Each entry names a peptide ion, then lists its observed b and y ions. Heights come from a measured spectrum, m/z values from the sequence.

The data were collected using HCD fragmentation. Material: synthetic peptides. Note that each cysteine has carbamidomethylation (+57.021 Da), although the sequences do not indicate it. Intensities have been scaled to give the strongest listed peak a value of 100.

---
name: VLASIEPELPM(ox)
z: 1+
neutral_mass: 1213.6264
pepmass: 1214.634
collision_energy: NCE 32
x: [166.05, 213.16, 263.11, 284.20, 371.23, 376.19, 484.31, 602.29, 613.36, 710.41, 731.33, 839.45, 952.53]
abundance: [4, 6, 100, 3, 7, 16, 5, 37, 11, 3, 2, 7, 5]
annotation: ["y1", "b2", "y2", "b3", "b4", "y3", "b5", "y5", "b6", "b7", "y6", "b8", "b9"]

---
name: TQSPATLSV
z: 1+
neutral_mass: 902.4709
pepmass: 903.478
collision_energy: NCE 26
x: [205.12, 230.11, 317.15, 414.20, 419.25, 485.24, 586.28, 587.34, 674.37, 699.37, 786.40]
abundance: [2, 9, 10, 1, 4, 15, 21, 100, 40, 62, 18]
annotation: ["y2", "b2", "b3", "b4", "y4", "b5", "b6", "y6", "y7", "b7", "b8"]

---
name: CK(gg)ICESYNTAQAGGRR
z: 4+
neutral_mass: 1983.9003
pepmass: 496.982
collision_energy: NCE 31
x: [175.12, 258.65, 322.68, 338.65, 358.20, 403.18, 408.73, 445.26, 446.69, 465.75, 490.56, 516.26, 547.28, 590.79, 644.36, 655.32, 676.29, 735.33, 791.87, 805.33, 892.37]
abundance: [5, 1, 5, 3, 15, 9, 38, 2, 3, 100, 1, 11, 51, 43, 2, 16, 4, 6, 1, 4, 5]
annotation: ["y1", "y5++", "y6++", "b4++", "y7++", "b2", "y8++", "y4", "b6++", "y9++", "y13+++", "b3", "y10++", "y11++", "y6", "y12++", "b4", "y13++", "y14++", "b5", "b6"]

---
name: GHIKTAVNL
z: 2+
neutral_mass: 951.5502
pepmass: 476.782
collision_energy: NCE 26
x: [132.10, 195.09, 246.14, 304.68, 308.17, 345.21, 354.21, 411.24, 416.25, 436.27, 448.27, 517.30, 537.31, 608.35, 645.39, 707.42, 758.48, 821.46]
abundance: [32, 98, 68, 2, 41, 12, 16, 38, 2, 7, 11, 3, 7, 24, 39, 100, 67, 27]
annotation: ["y1", "b2", "y2", "b6++", "b3", "y3", "b7++", "b8++", "y4", "b4", "y8++", "y5", "b5", "b6", "y6", "b7", "y7", "b8"]

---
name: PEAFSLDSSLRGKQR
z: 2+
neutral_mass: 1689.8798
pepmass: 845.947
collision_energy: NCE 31
x: [175.12, 227.10, 298.14, 466.28, 488.29, 732.90, 760.35, 931.54]
abundance: [60, 20, 40, 100, 20, 80, 40, 40]
annotation: ["y1", "b2", "b3", "y8++", "y4", "y13++", "b7", "y8"]

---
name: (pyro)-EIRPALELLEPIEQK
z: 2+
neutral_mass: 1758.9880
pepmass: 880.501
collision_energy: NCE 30
x: [147.11, 275.17, 381.22, 404.21, 452.77, 509.31, 517.30, 549.31, 573.83, 614.35, 622.36, 662.40, 690.39, 743.39, 768.44, 791.44, 856.48, 904.53, 969.56, 1017.61, 1098.60, 1146.65, 1243.70, 1356.79, 1379.78, 1485.83, 1613.89]
abundance: [16, 33, 11, 23, 6, 9, 2, 1, 6, 76, 2, 5, 1, 10, 1, 15, 5, 17, 4, 23, 1, 100, 2, 21, 3, 31, 7]
annotation: ["y1", "y2", "b3", "y3", "b8++", "b9++", "y4", "b5", "b10++", "y5", "b11++", "b6", "y12++", "y6", "y13++", "b7", "y7", "b8", "y8", "b9", "y9", "b10", "b11", "b12", "y12", "b13", "b14"]

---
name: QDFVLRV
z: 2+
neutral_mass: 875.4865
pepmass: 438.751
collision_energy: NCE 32
x: [118.09, 244.09, 274.19, 380.21, 387.27, 391.16, 486.34, 490.23, 633.41, 748.44, 759.41]
abundance: [12, 9, 24, 56, 100, 3, 60, 3, 52, 21, 7]
annotation: ["y1", "b2", "y2", "b6++", "y3", "b3", "y4", "b4", "y5", "y6", "b6"]